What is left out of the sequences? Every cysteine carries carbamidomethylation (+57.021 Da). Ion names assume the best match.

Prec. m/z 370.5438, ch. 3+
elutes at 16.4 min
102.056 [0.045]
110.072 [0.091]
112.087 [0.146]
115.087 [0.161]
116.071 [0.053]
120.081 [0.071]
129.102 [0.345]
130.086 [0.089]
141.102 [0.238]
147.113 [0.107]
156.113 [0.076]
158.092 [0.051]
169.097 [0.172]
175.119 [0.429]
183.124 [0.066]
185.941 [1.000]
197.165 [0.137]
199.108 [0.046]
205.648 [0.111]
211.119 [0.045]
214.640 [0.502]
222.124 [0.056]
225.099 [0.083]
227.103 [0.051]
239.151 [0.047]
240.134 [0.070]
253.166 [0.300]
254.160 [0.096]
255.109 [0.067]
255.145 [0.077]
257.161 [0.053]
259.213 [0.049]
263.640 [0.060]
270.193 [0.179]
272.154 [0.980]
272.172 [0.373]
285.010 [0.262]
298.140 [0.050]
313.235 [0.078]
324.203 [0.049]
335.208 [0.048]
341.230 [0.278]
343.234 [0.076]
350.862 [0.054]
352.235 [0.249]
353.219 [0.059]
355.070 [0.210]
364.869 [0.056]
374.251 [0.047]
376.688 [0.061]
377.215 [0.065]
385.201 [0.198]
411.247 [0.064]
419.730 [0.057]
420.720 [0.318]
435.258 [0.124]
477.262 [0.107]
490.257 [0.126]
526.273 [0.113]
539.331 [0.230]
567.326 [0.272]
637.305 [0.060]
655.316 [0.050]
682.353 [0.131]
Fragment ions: y1+ (175.12), y2+ (272.17), y3++ (214.64), y4++ (272.15), y6++ (385.20), y7++ (420.72), b2+ (270.19), b3+ (341.23), b5+ (567.33), b6+ (682.35), b7++ (419.73), y1-NH3+ (158.09), y2-H2O+ (254.16), y2-NH3+ (255.15), y3-NH3+ (411.25), y4-NH3+ (526.27), y4-NH3++ (263.64), y5-NH3+ (655.32), y6-NH3++ (376.69), y8-NH3++ (490.26), b2-NH3+ (253.17), b3-NH3+ (324.20), a3+ (313.24), a5+ (539.33), precursor-NH3+++ (364.87), internal AP-CO (141.10), internal AP (169.10), internal PE-CO (199.11), internal PE (227.10), internal APE (298.14), immonium E (102.06), immonium R-NH3 (112.09)
Proposed peptide: LRAPEDRPR
ID confidence: 0.99
Could also be: none found
Calculated mass: 1108.6101 Da
Precursor error: -0.5 ppm
Intensity explained: 59%
Neutral mass: 1108.610 Da
Order taken from the database: L1-R2, P4-E5

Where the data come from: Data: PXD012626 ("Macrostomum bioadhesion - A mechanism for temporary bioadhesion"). The biological source of the sample is Macrostomum lignano. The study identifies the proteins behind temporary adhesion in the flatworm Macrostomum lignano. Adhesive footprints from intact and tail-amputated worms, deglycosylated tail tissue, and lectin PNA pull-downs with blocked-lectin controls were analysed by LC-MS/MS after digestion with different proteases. Footprint, tail tissue or PNA pull-down proteins reduced (DTT), alkylated (iodoacetamide), digested with trypsin, chymotrypsin, V8, LysC or LysN, ZipTip C18 cleanup; nano-HPLC C18 column coupled to Q Exactive. Recorded for this sample: strain: DV1. Digestion protease: trypsin. Which instrument and fragmentation? Q Exactive and HCD.